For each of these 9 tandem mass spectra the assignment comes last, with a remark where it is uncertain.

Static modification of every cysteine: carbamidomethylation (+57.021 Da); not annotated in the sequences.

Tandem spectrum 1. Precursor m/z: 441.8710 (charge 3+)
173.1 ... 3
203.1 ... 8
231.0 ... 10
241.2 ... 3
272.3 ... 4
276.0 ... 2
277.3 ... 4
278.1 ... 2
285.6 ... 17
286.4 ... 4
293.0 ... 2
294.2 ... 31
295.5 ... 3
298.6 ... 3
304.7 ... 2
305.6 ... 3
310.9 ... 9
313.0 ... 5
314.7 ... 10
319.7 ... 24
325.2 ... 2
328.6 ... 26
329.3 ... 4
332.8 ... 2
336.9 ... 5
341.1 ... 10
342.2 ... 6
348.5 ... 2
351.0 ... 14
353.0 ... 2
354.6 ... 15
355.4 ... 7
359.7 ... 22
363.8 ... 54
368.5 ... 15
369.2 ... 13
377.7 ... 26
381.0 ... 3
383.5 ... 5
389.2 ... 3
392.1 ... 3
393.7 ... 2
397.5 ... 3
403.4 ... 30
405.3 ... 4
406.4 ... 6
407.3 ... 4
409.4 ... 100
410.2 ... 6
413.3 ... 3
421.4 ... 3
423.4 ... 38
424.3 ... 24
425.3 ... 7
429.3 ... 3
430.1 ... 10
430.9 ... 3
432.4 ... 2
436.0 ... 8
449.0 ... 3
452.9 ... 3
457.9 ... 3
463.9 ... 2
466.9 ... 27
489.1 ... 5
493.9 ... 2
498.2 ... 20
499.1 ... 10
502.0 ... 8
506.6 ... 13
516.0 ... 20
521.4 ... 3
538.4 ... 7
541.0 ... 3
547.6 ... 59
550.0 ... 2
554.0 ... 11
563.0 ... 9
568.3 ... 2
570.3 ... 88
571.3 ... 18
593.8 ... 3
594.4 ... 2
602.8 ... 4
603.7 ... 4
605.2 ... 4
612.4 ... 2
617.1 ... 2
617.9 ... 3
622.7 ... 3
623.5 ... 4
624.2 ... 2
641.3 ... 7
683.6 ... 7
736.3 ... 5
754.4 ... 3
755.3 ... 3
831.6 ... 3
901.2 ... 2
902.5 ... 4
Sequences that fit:
1) TES[Phospho]RSLFEFK (fairly confident)
Bonds covered: 6 of 9
Explained peaks:
ion	m/z
b2	231.0
b5-H3PO4++	272.3
y4++	285.6
y2	294.2
b6-H3PO4++	328.6
b6++	377.7
precursor-H3PO4+++	409.4
y3	423.4
b8-H3PO4++	466.9
y8-H3PO4++	498.2
b8++	516.0
y8++	547.6
b4	554.0
y9-H3PO4++	563.0
y4	570.3
y4 iso1	571.3
b5	641.3
b6	754.4

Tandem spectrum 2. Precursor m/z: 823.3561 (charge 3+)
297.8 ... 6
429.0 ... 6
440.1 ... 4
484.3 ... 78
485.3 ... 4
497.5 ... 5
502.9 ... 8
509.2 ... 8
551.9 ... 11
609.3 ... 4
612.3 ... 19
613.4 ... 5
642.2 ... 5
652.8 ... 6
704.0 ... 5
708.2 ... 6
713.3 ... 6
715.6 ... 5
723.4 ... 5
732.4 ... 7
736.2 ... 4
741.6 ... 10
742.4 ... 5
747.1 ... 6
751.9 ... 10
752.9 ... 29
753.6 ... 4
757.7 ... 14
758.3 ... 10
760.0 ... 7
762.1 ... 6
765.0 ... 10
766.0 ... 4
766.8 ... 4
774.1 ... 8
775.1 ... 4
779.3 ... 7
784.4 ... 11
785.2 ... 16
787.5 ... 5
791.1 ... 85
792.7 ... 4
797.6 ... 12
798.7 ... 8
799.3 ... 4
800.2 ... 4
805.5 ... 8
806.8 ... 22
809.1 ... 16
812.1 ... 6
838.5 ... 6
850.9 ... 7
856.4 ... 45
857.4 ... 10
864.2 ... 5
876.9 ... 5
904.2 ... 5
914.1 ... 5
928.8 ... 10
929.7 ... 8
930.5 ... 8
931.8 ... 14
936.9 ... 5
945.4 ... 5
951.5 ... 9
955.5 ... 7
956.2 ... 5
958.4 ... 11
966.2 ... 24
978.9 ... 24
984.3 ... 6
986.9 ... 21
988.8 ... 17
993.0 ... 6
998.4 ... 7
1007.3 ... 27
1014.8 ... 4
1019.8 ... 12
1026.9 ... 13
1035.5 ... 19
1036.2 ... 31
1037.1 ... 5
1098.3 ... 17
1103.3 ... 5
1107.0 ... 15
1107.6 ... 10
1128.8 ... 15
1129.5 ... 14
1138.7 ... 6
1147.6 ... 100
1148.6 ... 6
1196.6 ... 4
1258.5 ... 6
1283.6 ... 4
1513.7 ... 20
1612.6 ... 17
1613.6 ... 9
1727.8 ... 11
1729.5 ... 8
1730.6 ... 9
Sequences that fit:
1) LAAPSS[Phospho]PFDDDSDDVDEQPLVR (fairly confident)
Bonds covered: 11 of 21
Explained peaks:
ion	m/z
b5	440.1
y4	484.3
y4 iso1	485.3
b6-H3PO4	509.2
y5	612.3
y5 iso1	613.4
b12++	642.2
b14-H3PO4++	708.2
y6-H2O	723.4
y13++	751.9
b15-H3PO4++	758.3
precursor-H3PO4+++	791.1
b15++	806.8
y7-H2O	838.5
y7	856.4
y7 iso1	857.4
b16++	864.2
b17++	928.8
y16++	931.8
y8	955.5
b9 or y17-H3PO4++	966.2
y17++	1014.8
y19++	1107.0
b21++	1147.6
b15	1612.6
b15 iso1	1613.6

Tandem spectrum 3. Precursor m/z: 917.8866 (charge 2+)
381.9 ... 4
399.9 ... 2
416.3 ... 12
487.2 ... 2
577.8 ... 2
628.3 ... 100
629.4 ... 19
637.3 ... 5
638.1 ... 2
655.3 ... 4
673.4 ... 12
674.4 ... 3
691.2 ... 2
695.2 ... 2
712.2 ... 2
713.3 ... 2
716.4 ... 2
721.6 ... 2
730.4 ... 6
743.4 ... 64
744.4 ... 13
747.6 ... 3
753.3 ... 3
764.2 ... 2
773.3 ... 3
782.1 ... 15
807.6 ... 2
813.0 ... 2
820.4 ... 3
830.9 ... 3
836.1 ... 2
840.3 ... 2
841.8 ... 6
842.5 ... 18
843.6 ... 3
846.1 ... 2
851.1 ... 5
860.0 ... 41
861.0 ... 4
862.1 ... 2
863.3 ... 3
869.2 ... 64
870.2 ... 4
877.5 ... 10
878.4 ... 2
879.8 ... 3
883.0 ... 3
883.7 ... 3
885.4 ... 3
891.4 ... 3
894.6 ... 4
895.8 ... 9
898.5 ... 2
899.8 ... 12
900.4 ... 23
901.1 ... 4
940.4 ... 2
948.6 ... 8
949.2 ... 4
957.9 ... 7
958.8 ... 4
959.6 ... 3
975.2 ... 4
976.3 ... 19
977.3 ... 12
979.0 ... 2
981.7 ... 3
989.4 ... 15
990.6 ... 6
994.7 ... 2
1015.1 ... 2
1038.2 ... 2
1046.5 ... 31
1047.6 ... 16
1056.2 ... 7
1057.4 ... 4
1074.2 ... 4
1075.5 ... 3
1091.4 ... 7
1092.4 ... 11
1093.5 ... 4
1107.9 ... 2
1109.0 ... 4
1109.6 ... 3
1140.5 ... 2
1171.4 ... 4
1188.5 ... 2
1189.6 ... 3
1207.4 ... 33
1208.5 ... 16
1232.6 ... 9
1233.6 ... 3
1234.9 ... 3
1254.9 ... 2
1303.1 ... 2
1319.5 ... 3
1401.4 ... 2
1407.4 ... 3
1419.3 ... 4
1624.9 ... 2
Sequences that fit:
1) SSS[Phospho]SSSWGFVDPDLQR (doubtful)
2) S[Phospho]SSSSSWGFVDPDLQR (doubtful)
3) SSSS[Phospho]SSWGFVDPDLQR (doubtful)
4) SSSSS[Phospho]SWGFVDPDLQR (doubtful)
Localization is not certain.
Explained peaks under the best match:
ion	m/z
y3	416.3
y5	628.3
y5 iso1	629.4
b7-H3PO4	691.2
y6	743.4
y6 iso1	744.4
y14-H3PO4++	782.1
y7	842.5
y7 iso1	843.6
precursor-H3PO4++	869.2
b9-NH3	976.3
b9-NH3 iso1	977.3
y8	989.4
y8 iso1	990.6
y9	1046.5
y9 iso1	1047.6
b10	1092.4
b10 iso1	1093.5
b11	1207.4
b11 iso1	1208.5
y10	1232.6
y10 iso1	1233.6

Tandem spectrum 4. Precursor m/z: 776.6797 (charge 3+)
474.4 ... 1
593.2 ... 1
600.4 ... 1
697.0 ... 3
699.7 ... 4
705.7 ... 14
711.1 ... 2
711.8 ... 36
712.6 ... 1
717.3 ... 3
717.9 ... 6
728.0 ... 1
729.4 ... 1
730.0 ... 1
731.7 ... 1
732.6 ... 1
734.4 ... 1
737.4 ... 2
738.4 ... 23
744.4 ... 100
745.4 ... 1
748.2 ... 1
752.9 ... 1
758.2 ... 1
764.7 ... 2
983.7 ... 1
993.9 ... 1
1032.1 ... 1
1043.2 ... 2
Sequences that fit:
1) HKKQELS[Phospho]DTS[Phospho]EGEVEARPK (tentative)
2) HKKQELS[Phospho]DT[Phospho]SEGEVEARPK (doubtful)
3) HKKQELSDT[Phospho]S[Phospho]EGEVEARPK (doubtful)
Localization is not certain.
Explained peaks under the best match:
ion	m/z
precursor-H3PO4+++	744.4

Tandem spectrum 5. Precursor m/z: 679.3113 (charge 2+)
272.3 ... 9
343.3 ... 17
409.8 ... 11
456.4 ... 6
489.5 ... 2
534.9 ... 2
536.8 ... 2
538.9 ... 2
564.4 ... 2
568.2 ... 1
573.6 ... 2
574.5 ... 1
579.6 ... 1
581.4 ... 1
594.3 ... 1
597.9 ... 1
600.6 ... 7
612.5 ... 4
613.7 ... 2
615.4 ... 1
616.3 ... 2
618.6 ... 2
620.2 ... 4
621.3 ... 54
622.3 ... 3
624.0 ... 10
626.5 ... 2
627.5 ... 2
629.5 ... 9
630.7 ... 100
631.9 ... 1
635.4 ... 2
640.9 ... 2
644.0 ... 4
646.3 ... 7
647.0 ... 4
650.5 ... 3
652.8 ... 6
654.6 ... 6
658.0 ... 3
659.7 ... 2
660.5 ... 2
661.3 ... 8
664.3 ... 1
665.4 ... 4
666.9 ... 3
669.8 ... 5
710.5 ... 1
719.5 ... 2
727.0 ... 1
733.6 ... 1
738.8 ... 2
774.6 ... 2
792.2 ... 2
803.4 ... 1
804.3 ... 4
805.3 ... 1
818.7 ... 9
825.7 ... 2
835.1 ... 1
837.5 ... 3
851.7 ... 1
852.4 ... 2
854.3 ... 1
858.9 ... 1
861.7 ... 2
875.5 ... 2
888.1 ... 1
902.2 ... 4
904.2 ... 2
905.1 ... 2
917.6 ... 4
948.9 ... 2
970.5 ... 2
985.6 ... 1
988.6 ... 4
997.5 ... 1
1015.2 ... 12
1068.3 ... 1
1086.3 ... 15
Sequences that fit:
1) [Gln->pyro-Glu]-QSSSS[Phospho]PPPALAPR (leaning)
2) [Gln->pyro-Glu]-QSSS[Phospho]SPPPALAPR (doubtful)
Localization is not certain.
Explained peaks under the best match:
ion	m/z
y2	272.3
y3	343.3
y8++	409.8
y4	456.4
b6-NH3	620.2
y12++	624.0
precursor-H3PO4++	630.7
b9-H3PO4	804.3
b9-H3PO4 iso1	805.3
y8	818.7
b9	902.2
b10-H3PO4	917.6
b11-H3PO4	988.6
b10	1015.2
b11	1086.3

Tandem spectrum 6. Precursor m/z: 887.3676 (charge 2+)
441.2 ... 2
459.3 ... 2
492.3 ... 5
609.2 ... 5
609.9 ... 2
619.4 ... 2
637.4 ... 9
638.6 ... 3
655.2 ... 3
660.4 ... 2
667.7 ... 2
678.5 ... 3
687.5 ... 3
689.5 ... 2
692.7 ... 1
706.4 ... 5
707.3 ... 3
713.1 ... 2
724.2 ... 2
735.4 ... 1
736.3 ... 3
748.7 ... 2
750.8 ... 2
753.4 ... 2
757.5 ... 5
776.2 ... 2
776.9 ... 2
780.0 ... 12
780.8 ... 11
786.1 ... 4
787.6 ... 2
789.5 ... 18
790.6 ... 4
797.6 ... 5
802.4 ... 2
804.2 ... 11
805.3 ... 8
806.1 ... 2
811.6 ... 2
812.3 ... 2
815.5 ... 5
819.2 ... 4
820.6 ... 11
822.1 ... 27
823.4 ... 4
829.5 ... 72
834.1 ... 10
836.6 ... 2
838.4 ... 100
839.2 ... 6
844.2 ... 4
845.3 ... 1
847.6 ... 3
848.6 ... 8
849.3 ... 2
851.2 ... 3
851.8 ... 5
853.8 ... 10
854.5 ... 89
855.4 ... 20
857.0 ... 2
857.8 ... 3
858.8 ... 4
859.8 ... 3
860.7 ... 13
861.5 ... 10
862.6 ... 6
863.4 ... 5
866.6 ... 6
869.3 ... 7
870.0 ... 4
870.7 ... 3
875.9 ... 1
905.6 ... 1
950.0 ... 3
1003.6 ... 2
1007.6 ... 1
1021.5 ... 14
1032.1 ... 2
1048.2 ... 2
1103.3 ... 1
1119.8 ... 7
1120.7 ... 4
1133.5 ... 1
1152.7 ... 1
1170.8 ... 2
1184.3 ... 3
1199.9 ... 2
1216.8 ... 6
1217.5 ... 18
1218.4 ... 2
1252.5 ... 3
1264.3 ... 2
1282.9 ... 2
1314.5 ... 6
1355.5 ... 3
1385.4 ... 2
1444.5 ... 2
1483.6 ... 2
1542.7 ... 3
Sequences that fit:
1) TGGSSS[Phospho]PVS[Phospho]PPPAM[Oxidation]IGR (leaning)
2) TGGSS[Phospho]SPVS[Phospho]PPPAM[Oxidation]IGR (doubtful)
3) TGGS[Phospho]SSPVS[Phospho]PPPAM[Oxidation]IGR (doubtful)
Localization is not certain.
Explained peaks under the best match:
ion	m/z
b6-H3PO4	459.3
y4	492.3
b8-H3PO4	655.2
y6	660.4
b8	753.4
y7	757.5
y14++	780.0
b9-H3PO4	822.1
precursor-H3PO4++	838.4
y8	854.5
y8 iso1	855.4
y9	1021.5
y11-H3PO4	1119.8
b13-H3PO4	1184.3
y11	1217.5
y11 iso1	1218.4
b15-H3PO4	1444.5
b15	1542.7

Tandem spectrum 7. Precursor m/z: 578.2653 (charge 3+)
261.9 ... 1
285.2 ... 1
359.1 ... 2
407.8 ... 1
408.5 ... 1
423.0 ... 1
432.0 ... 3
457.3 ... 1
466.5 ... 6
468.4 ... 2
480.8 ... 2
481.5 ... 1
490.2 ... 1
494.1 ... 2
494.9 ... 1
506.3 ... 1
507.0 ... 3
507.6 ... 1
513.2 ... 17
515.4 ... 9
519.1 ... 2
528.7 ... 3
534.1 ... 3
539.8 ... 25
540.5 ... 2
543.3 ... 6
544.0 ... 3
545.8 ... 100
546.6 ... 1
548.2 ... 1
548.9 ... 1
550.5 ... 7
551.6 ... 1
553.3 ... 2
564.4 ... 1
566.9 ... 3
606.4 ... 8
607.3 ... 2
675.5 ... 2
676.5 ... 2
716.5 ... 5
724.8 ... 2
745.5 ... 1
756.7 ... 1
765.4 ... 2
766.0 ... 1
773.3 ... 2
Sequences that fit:
1) RKPVS[Phospho]PSQS[Phospho]PTGFGK (fairly confident)
Bonds covered: 5 of 14
Explained peaks:
ion	m/z
b8-H3PO4++	432.0
b8++	480.8
b9-H3PO4++	515.4
y10++	543.3
precursor-H3PO4+++	545.8
b5-H3PO4	550.5
b5-H3PO4 iso1	551.6
y6	606.4
y6 iso1	607.3
b13-H3PO4++	716.5
y13++	724.8
b13++	765.4

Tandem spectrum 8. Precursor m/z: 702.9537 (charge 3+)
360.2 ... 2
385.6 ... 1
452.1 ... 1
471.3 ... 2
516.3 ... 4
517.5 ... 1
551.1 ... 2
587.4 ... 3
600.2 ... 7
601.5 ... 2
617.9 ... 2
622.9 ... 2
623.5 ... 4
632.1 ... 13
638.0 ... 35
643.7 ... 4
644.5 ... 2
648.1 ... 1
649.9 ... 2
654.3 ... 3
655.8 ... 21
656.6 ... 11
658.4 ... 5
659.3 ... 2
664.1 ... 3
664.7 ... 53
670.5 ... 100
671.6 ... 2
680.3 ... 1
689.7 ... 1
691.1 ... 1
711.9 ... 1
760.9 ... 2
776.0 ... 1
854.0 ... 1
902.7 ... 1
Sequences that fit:
1) S[Phospho]GRTS[Phospho]EPNSEDEAAGVGKR (doubtful)
2) SGRTS[Phospho]EPNS[Phospho]EDEAAGVGKR (doubtful)
3) S[Phospho]GRTSEPNS[Phospho]EDEAAGVGKR (doubtful)
4) SGRT[Phospho]S[Phospho]EPNSEDEAAGVGKR (doubtful)
Localization is not certain.
Explained peaks under the best match:
ion	m/z
y6	587.4
b5-NH3	632.1
y7	658.4
y7 iso1	659.3
precursor-H3PO4+++	670.5

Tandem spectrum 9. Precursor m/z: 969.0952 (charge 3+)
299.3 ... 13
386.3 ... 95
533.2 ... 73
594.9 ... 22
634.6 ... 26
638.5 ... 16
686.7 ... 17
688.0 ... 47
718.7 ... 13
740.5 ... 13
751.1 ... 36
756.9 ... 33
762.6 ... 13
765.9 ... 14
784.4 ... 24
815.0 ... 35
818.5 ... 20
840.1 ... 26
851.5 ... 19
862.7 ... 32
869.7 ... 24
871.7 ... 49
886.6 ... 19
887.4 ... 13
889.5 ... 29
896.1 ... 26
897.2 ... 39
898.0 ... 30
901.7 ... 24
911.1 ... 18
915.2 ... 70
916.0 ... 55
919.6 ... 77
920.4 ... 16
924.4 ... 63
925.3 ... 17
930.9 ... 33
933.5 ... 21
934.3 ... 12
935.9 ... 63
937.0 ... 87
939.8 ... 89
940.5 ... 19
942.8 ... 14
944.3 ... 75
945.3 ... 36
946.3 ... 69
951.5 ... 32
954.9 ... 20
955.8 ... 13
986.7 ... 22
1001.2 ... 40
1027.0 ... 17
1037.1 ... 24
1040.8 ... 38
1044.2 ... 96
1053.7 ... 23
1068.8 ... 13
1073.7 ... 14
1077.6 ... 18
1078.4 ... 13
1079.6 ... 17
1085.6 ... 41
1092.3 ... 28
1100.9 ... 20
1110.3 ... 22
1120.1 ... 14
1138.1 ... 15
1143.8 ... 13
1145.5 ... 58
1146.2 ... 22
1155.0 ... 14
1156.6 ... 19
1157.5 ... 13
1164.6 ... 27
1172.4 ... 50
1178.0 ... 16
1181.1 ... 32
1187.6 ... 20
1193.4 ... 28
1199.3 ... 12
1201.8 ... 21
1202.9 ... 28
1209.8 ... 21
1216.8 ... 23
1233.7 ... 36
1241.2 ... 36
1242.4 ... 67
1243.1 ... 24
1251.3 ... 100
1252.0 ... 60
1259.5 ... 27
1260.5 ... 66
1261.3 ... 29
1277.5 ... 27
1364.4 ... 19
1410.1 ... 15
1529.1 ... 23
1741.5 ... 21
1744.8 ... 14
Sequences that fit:
1) DTQEAATTSGDSISSPISVS[Phospho]EQTFPNR (tentative)
2) DTQEAATTSGDSISS[Phospho]PISVSEQTFPNR (doubtful)
3) DTQEAATTSGDSISSPIS[Phospho]VSEQTFPNR (doubtful)
Localization is not certain.
Explained peaks under the best match:
ion	m/z
y3	386.3
y4	533.2
y5	634.6
y6 or y13-H2O++	762.6
b16-H2O++ or y14-H3PO4++	765.9
y14++	815.0
b8	818.5
y15++	871.7
y16++	915.2
b19++	924.4
y18++	1001.2
y19++	1044.2
b11	1077.6
b11 iso1	1078.4
b23-H3PO4++	1138.1
y21++	1145.5
b12	1164.6
b23-H2O++	1178.0
y22++	1181.1
y23++	1216.8
y11-H3PO4 or b13-H2O	1259.5
b24++ or b25-H3PO4++	1260.5
b13	1277.5
b14	1364.4

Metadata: Sample: Arabidopsis thaliana. Cleaved with trypsin. The instrument in this experiment was LTQ Orbitrap. Fragment m/z values are accurate only to about 0.5.